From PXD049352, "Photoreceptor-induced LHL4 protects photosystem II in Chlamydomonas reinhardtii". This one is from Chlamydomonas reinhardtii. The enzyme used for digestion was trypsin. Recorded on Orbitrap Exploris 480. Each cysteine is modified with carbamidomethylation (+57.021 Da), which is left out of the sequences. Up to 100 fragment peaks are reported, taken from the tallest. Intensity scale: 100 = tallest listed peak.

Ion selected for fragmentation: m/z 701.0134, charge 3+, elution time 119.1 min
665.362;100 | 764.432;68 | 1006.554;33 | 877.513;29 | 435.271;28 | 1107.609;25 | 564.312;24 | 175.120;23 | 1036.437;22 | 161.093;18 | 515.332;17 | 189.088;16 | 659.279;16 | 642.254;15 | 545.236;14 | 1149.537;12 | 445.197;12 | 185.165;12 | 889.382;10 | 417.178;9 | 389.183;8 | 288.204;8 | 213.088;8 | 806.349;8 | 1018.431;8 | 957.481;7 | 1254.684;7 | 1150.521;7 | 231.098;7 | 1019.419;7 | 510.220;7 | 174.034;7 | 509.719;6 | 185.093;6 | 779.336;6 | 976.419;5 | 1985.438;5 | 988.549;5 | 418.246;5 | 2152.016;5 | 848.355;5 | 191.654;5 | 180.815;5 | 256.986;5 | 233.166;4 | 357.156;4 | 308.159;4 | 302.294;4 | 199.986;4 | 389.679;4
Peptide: STPDGFQNFTELVTEFIR, 99%
Modifications: none; Calculated monoisotopic mass: 2100.0164 Da; Precursor mass error: +0.9 ppm; Backbone bonds with an ion: 11 of 17; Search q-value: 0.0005; Source protein: ATP synthase subunit a, chloroplastic (atpI, O63075); Location: 53-70; Order taken from the database: S1-T2, P3-N8
Peak assignments: 161.093 (a2); 175.120 (y1); 185.093 (internal PD-CO); 189.088 (b2); 213.088 (internal PD); 231.098 (internal TE); 288.204 (y2); 417.178 (internal PDGF); 418.246 (y3-NH3); 435.271 (y3); 545.236 (internal PDGFQ); 564.312 (y4); 659.279 (internal PDGFQN); 665.362 (y5); 764.432 (y6); 877.513 (y7); 976.419 (b9-H2O); 988.549 (y8-H2O); 1006.554 (y8); 1107.609 (y9); 1254.684 (y10)